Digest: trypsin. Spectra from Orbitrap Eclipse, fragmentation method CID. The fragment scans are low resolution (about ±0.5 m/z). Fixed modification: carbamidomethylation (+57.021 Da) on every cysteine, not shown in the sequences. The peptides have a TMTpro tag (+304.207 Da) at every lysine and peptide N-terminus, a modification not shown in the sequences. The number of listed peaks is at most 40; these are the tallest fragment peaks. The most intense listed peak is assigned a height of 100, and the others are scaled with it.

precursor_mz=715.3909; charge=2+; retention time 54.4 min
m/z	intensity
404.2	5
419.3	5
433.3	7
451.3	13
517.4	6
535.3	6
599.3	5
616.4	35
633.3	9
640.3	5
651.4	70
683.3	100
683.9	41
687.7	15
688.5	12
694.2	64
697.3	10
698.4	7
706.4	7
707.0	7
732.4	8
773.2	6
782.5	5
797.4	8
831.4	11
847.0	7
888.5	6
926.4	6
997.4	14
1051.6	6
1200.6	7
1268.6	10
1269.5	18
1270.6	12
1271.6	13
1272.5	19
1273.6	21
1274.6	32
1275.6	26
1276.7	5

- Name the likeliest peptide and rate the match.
  1) QAEVVGYFGR, probability 99%

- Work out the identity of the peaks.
  616.4 -> b3-NH3; 997.4 -> y9; 831.4 -> b5; 633.3 -> b3; 732.4 -> b4; 797.4 -> y7; 433.3 -> b1; 706.4 -> precursor-H2O^2; 1051.6 -> b7; 888.5 -> b6; 926.4 -> y8; 599.3 -> y5